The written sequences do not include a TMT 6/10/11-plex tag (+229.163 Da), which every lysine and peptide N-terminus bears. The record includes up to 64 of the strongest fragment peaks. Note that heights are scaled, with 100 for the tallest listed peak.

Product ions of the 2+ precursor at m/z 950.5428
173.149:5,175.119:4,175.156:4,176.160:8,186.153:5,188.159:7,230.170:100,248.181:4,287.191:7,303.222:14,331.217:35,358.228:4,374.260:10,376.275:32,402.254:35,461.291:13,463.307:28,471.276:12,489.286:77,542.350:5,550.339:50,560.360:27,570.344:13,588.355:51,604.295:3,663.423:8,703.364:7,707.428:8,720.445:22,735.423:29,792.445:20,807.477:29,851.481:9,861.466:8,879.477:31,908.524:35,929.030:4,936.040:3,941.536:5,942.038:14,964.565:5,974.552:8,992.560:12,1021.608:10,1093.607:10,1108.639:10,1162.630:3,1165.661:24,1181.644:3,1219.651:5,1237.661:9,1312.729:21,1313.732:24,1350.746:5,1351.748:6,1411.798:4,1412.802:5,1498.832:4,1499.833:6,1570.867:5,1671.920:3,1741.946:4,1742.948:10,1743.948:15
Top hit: TASVFGSITSGISSK
Certainty: 0.99
Modifications: only the fixed ones; Monoisotopic mass: 1899.0719 Da; Mass error: -0.4 ppm; Intensity explained: 89%; Observed mass: 1899.071 Da
Ions assigned: 230.170 intact tag | 303.222 a1 | 331.217 b1 | 374.260 a2 | 376.275 y1 | 402.254 b2 | 461.291 a3 | 463.307 y2 | 471.276 b3-H2O | 489.286 b3 | 550.339 y3 | 560.360 a4 | 570.344 b4-H2O | 588.355 b4 | 663.423 y4 | 707.428 a5 | 720.445 y5 | 735.423 b5 | 792.445 b6 | 807.477 y6 | 851.481 a7 | 861.466 b7-H2O | 879.477 b7 | 908.524 y7 | 941.536 prec-H2O^2 | 942.038 prec-NH3^2 | 964.565 a8 | 974.552 b8-H2O | 992.560 b8 | 1021.608 y8 | 1093.607 b9 | 1108.639 y9 | 1162.630 b10-H2O | 1165.661 y10 | 1219.651 b11-H2O | 1237.661 b11 | 1312.729 y11 | 1313.732 y11+i | 1350.746 b12 | 1351.748 b12+i | 1411.798 y12 | 1412.802 y12+i | 1498.832 y13 | 1499.833 y13+i

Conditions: The specimen is from Drosophila melanogaster. Sample details: run type: fraction series; strain: w1118; material: thorax (skeletal muscle), male; mixed conditions: age 1 week and 8 weeks; fraction: 10. For digestion, trypsin was used. Instrument: Orbitrap Fusion, HCD.